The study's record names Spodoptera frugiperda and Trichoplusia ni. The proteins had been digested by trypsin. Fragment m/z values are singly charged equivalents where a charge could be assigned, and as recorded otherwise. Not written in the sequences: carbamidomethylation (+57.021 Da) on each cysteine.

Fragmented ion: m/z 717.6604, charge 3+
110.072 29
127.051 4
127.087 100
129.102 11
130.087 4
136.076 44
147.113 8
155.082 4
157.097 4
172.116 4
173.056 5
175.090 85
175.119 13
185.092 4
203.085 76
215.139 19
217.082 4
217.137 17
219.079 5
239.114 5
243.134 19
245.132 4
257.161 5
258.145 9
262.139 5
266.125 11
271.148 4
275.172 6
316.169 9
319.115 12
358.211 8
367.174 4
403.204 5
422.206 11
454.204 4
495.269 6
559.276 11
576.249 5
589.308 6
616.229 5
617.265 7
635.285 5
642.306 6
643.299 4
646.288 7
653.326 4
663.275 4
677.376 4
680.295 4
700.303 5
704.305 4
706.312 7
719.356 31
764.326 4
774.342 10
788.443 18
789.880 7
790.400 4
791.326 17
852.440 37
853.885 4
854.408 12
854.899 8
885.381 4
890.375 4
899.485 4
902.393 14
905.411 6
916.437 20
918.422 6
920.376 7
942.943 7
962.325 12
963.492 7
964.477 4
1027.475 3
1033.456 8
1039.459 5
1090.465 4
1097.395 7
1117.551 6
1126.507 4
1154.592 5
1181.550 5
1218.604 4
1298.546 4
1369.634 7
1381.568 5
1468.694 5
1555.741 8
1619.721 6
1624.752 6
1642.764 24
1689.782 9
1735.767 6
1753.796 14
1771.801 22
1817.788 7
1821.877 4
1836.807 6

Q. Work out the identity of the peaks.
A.
a2: 175.090
b2: 203.085
immonium Y: 136.076
y7-CH4SO: 852.440
immonium H: 110.072
y14-CH4SO: 1642.764
y15-CH4SO: 1771.801
y7: 916.437
y1-H2O: 129.102
y3: 422.206
y2-NH3: 258.145
b3: 316.169
y1: 147.113
y13-CH4SO: 1555.741
y3-CH4SO: 358.211
y15-H2O: 1817.788
y11: 1369.634
y5-CH4SO: 642.306
y4-CH4SO: 495.269
y13: 1619.721
y2: 275.172
y9-CH4SO: 1117.551
y12-CH4SO: 1468.694
y9: 1181.550
y2-H2O: 257.161
y14 2+: 853.885
int STHQ: 454.204
y1-NH3: 130.087
int THQ: 367.174
b7-H2O: 764.326
y10-CH4SO: 1218.604
y8-NH3: 1027.475

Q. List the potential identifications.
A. {"AMIESSYSTHQPLM[Oxidation]HM[Oxidation]QK": "firm"}

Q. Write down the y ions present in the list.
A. y1, y2, y3, y7, y9, y11, y13 and y14.

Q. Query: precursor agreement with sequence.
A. Error in ppm: -0.1 (calculated m/z 717.6604).

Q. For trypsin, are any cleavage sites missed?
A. It has none.